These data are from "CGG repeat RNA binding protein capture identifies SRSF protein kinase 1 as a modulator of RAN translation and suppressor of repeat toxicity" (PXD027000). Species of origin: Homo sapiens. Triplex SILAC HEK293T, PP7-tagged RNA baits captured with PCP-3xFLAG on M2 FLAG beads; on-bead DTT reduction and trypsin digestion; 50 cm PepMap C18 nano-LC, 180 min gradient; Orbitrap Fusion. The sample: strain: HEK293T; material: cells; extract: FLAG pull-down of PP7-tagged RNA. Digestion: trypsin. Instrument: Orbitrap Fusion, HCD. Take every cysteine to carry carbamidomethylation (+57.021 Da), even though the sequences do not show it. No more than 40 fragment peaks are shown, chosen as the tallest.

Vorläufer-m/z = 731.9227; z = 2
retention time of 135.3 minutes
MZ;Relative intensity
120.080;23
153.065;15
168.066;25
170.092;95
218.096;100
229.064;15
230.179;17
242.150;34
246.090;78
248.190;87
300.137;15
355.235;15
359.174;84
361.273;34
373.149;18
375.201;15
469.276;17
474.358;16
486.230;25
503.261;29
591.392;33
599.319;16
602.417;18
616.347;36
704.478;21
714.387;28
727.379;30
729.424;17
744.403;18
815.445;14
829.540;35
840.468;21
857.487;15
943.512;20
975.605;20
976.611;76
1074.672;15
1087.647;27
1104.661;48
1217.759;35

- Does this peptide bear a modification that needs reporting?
  Yes. Reportable: a SILAC label on K12.

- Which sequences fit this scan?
  1) NMLQFNLQILPK[+4.0251]: 99%

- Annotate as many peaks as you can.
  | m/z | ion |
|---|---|
| 248.19 | y2 |
| 361.27 | y3 |
| 474.36 | y4 |
| 602.42 | y5 |
| 829.54 | y7 |
| 976.61 | y8 |
| 1104.66 | y9 |
| 1217.76 | y10 |
| 246.09 | b2 |
| 359.17 | b3 |
| 230.18 | y2-H2O |
| 1087.65 | y9-NH3 |
| 229.06 | b2-NH3 |
| 218.10 | a2 |
| 242.15 | LQ internal |
| 355.24 | LQI internal |
| 375.20 | FNL internal |
| 469.28 | NLQI internal |
| 503.26 | LQFN internal |
| 120.08 | imm F |

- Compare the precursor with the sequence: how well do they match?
  The calculated value is m/z 731.9231, and the resulting error is -0.5 ppm.

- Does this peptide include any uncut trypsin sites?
  Count: 0.